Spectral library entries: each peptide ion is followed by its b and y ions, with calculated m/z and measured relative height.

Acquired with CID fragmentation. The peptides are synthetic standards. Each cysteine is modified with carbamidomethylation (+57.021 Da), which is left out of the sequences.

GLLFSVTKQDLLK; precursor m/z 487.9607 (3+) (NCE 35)
171.1128 ... 40 (b_2); 260.1969 ... 20 (y_2); 284.1969 ... 20 (b_3); 308.6869 ... 70 (y_5^2)
431.2653 ... 60 (b_4); 472.7924 ... 20 (y_8^2); 516.3084 ... 30 (y_9^2); 589.8426 ... 250 (y_10^2)
601.8426 ... 20 (b_11^2); 616.3665 ... 10 (y_5); 646.3846 ... 999 (y_11^2)

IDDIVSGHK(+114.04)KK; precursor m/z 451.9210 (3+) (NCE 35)
229.1183 ... 250 (b_2); 327.7059 ... 30 (y_4^2); 344.1452 ... 120 (b_3); 356.2166 ... 70 (y_5^2)
399.7327 ... 210 (y_6^2); 457.2293 ... 20 (b_4); 505.8089 ... 310 (y_8^2); 517.3456 ... 20 (y_3)
556.2977 ... 10 (b_5); 563.3224 ... 999 (y_9^2); 620.8359 ... 839 (y_10^2); 711.4260 ... 20 (y_5)
798.4581 ... 20 (y_6)

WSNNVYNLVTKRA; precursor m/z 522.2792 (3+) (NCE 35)
238.1530 ... 10 (y_4^2); 246.1561 ... 30 (y_2); 274.1186 ... 50 (b_2); 287.6872 ... 40 (y_5^2)
344.2292 ... 50 (y_6^2); 374.2510 ... 20 (y_3); 401.2507 ... 140 (y_7^2); 475.2987 ... 130 (y_4)
482.7823 ... 999 (y_8^2); 502.2045 ... 90 (b_4); 532.3166 ... 100 (y_9^2); 574.3671 ... 100 (y_5)
589.3380 ... 290 (y_10^2); 601.2729 ... 40 (b_5); 646.3595 ... 519 (y_11^2); 660.3408 ... 20 (b_11^2)
687.4512 ... 40 (y_6); 689.8755 ... 899 (y_12^2); 801.4941 ... 30 (y_7); 878.3792 ... 10 (b_7)

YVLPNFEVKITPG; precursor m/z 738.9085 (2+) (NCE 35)
263.1390 ... 150 (b_2); 274.1397 ... 60 (y_3); 376.2231 ... 120 (b_3); 515.3188 ... 100 (y_5)
551.3006 ... 589 (y_10^2); 587.3188 ... 70 (b_5); 602.3422 ... 40 (b_10^2); 607.8426 ... 549 (y_11^2)
614.3872 ... 50 (y_6); 652.8661 ... 350 (b_11^2); 657.3768 ... 10 (y_12^2); 701.3925 ... 90 (b_12^2)
863.4298 ... 40 (b_7); 890.4982 ... 40 (y_8); 962.4982 ... 120 (b_8); 1004.5411 ... 30 (y_9)
1090.5931 ... 30 (b_9); 1101.5939 ... 699 (y_10); 1203.6772 ... 180 (b_10); 1214.6780 ... 90 (y_11)
1304.7249 ... 999 (b_11)

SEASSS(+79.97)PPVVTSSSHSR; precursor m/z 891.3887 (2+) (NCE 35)
262.1510 ... 20 (y_2); 288.1190 ... 10 (b_3); 375.1510 ... 40 (b_4); 399.2099 ... 30 (y_3)
486.2419 ... 60 (y_4); 528.7753 ... 10 (y_10^2); 573.2739 ... 70 (y_5); 577.3016 ... 410 (y_11^2)
629.1815 ... 20 (b_6); 660.3060 ... 210 (y_6); 660.8008 ... 70 (y_12^2); 704.3168 ... 40 (y_13^2)
726.2342 ... 40 (b_7); 747.8328 ... 160 (y_14^2); 760.8169 ... 20 (b_15^2); 761.3536 ... 430 (y_7)
783.3514 ... 120 (y_15^2); 847.8727 ... 10 (y_16^2); 860.4221 ... 380 (y_8); 922.3553 ... 10 (b_9)
959.4905 ... 10 (y_9); 1021.4238 ... 20 (b_10); 1056.5432 ... 90 (y_10); 1153.5961 ... 999 (y_11)
1320.5944 ... 40 (y_12); 1407.6263 ... 10 (y_13); 1520.6265 ... 20 (b_15); 1607.6584 ... 10 (b_16)

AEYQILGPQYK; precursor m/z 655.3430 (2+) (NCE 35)
201.0870 ... 10 (b_2); 310.1761 ... 30 (y_2); 364.1503 ... 30 (b_3); 492.2089 ... 60 (b_4)
535.2875 ... 280 (y_4); 555.3031 ... 230 (y_9^2); 592.3090 ... 999 (y_5); 605.2930 ... 270 (b_5)
619.8244 ... 10 (y_10^2); 705.3930 ... 470 (y_6); 718.3770 ... 579 (b_6); 775.3985 ... 180 (b_7)
818.4771 ... 180 (y_7); 946.5356 ... 80 (y_8); 1000.5098 ... 40 (b_9); 1109.5990 ... 50 (y_9)
1163.5731 ... 50 (b_10)

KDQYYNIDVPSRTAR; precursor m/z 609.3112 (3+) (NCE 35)
244.1292 ... 20 (b_2); 344.1985 ... 60 (y_6^2); 372.1878 ... 10 (b_3); 393.7327 ... 999 (y_7^2)
451.2462 ... 30 (y_8^2); 503.3049 ... 20 (y_4); 507.7882 ... 20 (y_9^2); 520.7378 ... 30 (b_8^2)
535.2511 ... 20 (b_4); 564.8096 ... 100 (y_10^2); 570.2720 ... 50 (b_9^2); 646.3413 ... 140 (y_11^2)
687.3896 ... 20 (y_6); 698.3144 ... 20 (b_5); 727.8730 ... 220 (y_12^2); 740.3650 ... 20 (b_12^2)
786.4581 ... 40 (y_7); 791.9023 ... 300 (y_13^2); 812.3574 ... 20 (b_6); 826.4073 ... 10 (b_14^2)
849.4157 ... 679 (y_14^2); 1040.4684 ... 320 (b_8)

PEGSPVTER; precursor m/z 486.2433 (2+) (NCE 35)
175.1190 ... 40 (y_1); 227.1026 ... 280 (b_2); 284.1241 ... 70 (b_3); 301.1689 ... 20 (y_5^2)
304.1616 ... 20 (y_2); 371.1561 ... 210 (b_4); 405.2092 ... 60 (y_3); 437.7169 ... 40 (y_8^2)
468.2089 ... 120 (b_5); 504.2776 ... 20 (y_4); 567.2773 ... 20 (b_6); 601.3304 ... 579 (y_5)
668.3250 ... 10 (b_7); 688.3624 ... 80 (y_6); 745.3839 ... 999 (y_7); 797.3676 ... 30 (b_8)
874.4265 ... 210 (y_8)

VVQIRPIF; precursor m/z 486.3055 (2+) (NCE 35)
166.0863 ... 999 (y_1); 199.1441 ... 370 (b_2); 266.6657 ... 100 (y_4^2); 279.1703 ... 90 (y_2)
298.6976 ... 50 (b_5^2); 323.2078 ... 20 (y_5^2); 327.2027 ... 290 (b_3); 347.2239 ... 40 (b_6^2)
376.2231 ... 180 (y_3); 387.2371 ... 929 (y_6^2); 403.7660 ... 899 (b_7^2); 436.7713 ... 250 (y_7^2)
440.2867 ... 440 (b_4); 532.3242 ... 250 (y_4); 596.3879 ... 290 (b_5); 645.4083 ... 669 (y_5)
693.4406 ... 60 (b_6); 773.4669 ... 709 (y_6); 806.5247 ... 799 (b_7); 872.5353 ... 30 (y_7)

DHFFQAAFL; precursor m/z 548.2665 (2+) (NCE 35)
279.1703 ... 270 (y_2); 350.2074 ... 20 (y_3); 400.1616 ... 20 (b_3); 409.1850 ... 80 (b_7^2)
421.2445 ... 30 (y_4); 482.7192 ... 999 (b_8^2); 675.2885 ... 50 (b_5); 746.3256 ... 40 (b_6)
817.3628 ... 460 (b_7); 964.4312 ... 170 (b_8)

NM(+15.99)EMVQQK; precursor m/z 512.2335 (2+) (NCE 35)
262.0856 ... 359 (b_2); 275.1714 ... 128 (y_2); 391.1282 ... 179 (b_3); 403.2299 ... 359 (y_3)
455.2121 ... 256 (y_7^2); 502.2984 ... 999 (y_4); 522.1687 ... 128 (b_4); 621.2371 ... 256 (b_5)
633.3389 ... 410 (y_5); 749.2957 ... 154 (b_6); 762.3815 ... 666 (y_6); 877.3542 ... 154 (b_7)

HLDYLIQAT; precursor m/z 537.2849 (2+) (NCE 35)
191.1026 ... 70 (y_2); 251.1503 ... 20 (b_2); 319.1612 ... 120 (y_3); 366.1772 ... 10 (b_3)
378.2080 ... 80 (b_6^2); 432.2453 ... 60 (y_4); 442.2372 ... 529 (b_7^2); 477.7558 ... 749 (b_8^2)
529.2405 ... 999 (b_4); 545.3293 ... 10 (y_5); 642.3246 ... 100 (b_5); 708.3926 ... 20 (y_6)
755.4086 ... 290 (b_6); 823.4196 ... 20 (y_7); 883.4672 ... 190 (b_7); 954.5043 ... 70 (b_8)

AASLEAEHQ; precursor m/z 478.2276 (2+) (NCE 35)
143.0815 ... 64 (b_2); 147.0764 ... 51 (y_1); 230.1135 ... 141 (b_3); 284.1353 ... 307 (y_2)
307.1324 ... 13 (y_5^2); 343.1976 ... 154 (b_4); 363.6745 ... 26 (y_6^2); 405.1931 ... 38 (b_8^2)
407.1905 ... 717 (y_7^2); 413.1779 ... 269 (y_3); 442.7090 ... 90 (y_8^2); 472.2402 ... 51 (b_5)
484.2150 ... 346 (y_4); 543.2773 ... 141 (b_6); 613.2576 ... 999 (y_5); 672.3199 ... 141 (b_7)
726.3417 ... 295 (y_6); 809.3788 ... 192 (b_8); 813.3737 ... 794 (y_7)

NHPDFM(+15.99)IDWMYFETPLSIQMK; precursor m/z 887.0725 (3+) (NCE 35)
260.1516 ... 36 (y_4^2); 278.1533 ... 18 (y_2); 349.1619 ... 36 (b_3); 360.2097 ... 36 (y_6^2)
406.2119 ... 127 (y_3); 408.7360 ... 36 (y_7^2); 459.2599 ... 91 (y_8^2); 464.1888 ... 18 (b_4)
493.7055 ... 54 (b_8^2); 519.2960 ... 54 (y_4); 523.7812 ... 109 (y_9^2); 586.7451 ... 91 (b_9^2)
597.3154 ... 73 (y_10^2); 606.3279 ... 291 (y_5); 611.2573 ... 73 (b_5); 652.2654 ... 236 (b_10^2)
678.8470 ... 109 (y_11^2); 719.4120 ... 164 (y_6); 733.7970 ... 327 (b_11^2); 744.3673 ... 127 (y_12^2)
758.2927 ... 109 (b_6); 807.3312 ... 400 (b_12^2); 816.4648 ... 854 (y_7); 837.4069 ... 109 (y_13^2)
871.3767 ... 763 (b_7); 894.9204 ... 54 (y_14^2); 917.5125 ... 618 (y_8); 922.3763 ... 999 (b_14^2)
951.4625 ... 73 (y_15^2); 970.9028 ... 164 (b_15^2); 986.4036 ... 73 (b_8); 1027.4448 ... 345 (b_16^2)
1046.5551 ... 472 (y_9); 1070.9608 ... 164 (b_17^2); 1098.5144 ... 91 (y_17^2); 1127.5028 ... 164 (b_18^2)
1156.0278 ... 73 (y_18^2); 1172.4829 ... 91 (b_9); 1191.5321 ... 254 (b_19^2); 1193.6234 ... 291 (y_10)
1204.5542 ... 91 (y_19^2); 1257.0524 ... 164 (b_20^2); 1273.0836 ... 73 (y_20^2); 1303.5234 ... 145 (b_10)
1356.6868 ... 109 (y_11); 1466.5868 ... 91 (b_11); 1487.7273 ... 36 (y_12); 1613.6552 ... 36 (b_12)
1742.6978 ... 36 (b_13)